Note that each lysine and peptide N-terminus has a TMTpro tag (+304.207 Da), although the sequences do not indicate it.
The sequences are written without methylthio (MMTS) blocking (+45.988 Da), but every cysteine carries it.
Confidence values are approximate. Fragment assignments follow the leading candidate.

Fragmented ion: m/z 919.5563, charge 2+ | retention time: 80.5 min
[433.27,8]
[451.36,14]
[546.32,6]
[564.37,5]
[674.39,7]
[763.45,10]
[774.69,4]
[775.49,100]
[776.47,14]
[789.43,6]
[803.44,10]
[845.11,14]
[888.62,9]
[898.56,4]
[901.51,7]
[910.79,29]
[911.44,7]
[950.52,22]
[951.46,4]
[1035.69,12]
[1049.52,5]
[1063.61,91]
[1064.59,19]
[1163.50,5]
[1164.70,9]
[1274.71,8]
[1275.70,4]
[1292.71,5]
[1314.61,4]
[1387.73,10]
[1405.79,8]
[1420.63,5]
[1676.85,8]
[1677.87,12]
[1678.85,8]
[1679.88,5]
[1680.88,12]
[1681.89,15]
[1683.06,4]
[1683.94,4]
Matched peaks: 775.49 -> y4, 1063.61 -> b6, 910.79 -> precursor-H2O^2, 950.52 -> b5, 1064.59 -> b6 13C, 776.47 -> y4 13C, 451.36 -> y1, 1035.69 -> y6, 1387.73 -> b9, 803.44 -> b4, 1164.70 -> y7, 888.62 -> y5, 1405.79 -> y9, 674.39 -> b3, 546.32 -> b2, 1292.71 -> y8, 564.37 -> y2, 951.46 -> b5 13C
Sequence: QLQEFIPNIK
Certainty: 0.99
Formula: C73[13C]14H142N16[15N]4O22; Precursor error: +1.2 ppm; Intensity explained: 71%; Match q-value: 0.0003; From protein: Transcription termination factor 1 (TTF1, Q15361); Residues: 497-506; Species: Homo sapiens; Precursor neutral mass: 1837.098 Da

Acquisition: Sample from Homo sapiens. Conditions of this sample: strain: neuroblastoma cell line expressing inducible ALK-BirA*; material: cells; extract: streptavidin pull-down of biotinylated proteins. The protease here was trypsin. MS2 spectra: CID, acquired on Orbitrap Fusion Lumos. Fragment tolerance: 0.5 m/z.